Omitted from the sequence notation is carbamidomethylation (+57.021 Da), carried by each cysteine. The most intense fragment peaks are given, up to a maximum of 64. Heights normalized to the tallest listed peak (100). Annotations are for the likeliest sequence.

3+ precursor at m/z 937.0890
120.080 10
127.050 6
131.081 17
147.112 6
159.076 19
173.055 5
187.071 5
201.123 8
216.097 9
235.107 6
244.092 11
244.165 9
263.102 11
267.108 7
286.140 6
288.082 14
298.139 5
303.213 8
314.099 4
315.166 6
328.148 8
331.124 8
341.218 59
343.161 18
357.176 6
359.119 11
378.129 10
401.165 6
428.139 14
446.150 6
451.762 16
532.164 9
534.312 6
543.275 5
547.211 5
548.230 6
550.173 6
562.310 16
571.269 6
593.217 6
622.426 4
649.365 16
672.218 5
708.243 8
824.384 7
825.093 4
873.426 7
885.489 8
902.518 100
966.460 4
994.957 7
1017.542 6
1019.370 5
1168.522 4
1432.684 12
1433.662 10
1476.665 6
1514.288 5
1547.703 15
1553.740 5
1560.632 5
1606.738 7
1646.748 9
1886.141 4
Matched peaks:
y8: 902.518
y3: 341.218
b2: 159.076
internal-GDAV: 343.161
a2: 131.081
internal-PRPPN: 562.310
y8^2+: 451.762
y6: 649.365
y14: 1547.703
internal-GDD: 288.082
b5-H2O: 428.139
y13: 1432.684
internal-EN: 244.092
internal-DF: 263.102
internal-END: 359.119
internal-DDF: 378.129
immonium F: 120.080
b3: 216.097
y2: 244.165
y8-NH3: 885.489
b4: 331.124
b7: 708.243
y16^2+: 873.426
y19^2+: 994.957
internal-DLG: 286.140
y9: 1017.542
b6: 593.217
internal-DLGD: 401.165
internal-LGDA: 357.176
internal-DF-CO: 235.107
y1: 147.112
b5: 446.150
internal-GD: 173.055
internal-DA: 187.071
y18^2+: 966.460
Likeliest peptide: SAGDDFDLGDAVVDGENDDPRPPNPPK - secure, 99%
Mods: none
Monoisotopic mass: 2808.2475 Da
Intensity explained: 74%
Taxon: Homo sapiens
Precursor neutral mass: 2808.245 Da

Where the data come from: The sample analysed here came from Homo sapiens. Sample conditions: clinical group: histologically normal; time: fetal; material: placenta; extract: basic reversed-phase peptide fractionation; method: basic reversed-phase fractionation, LTQ Orbitrap Elite; fraction: 06. Tandem mass spectra were obtained by HCD.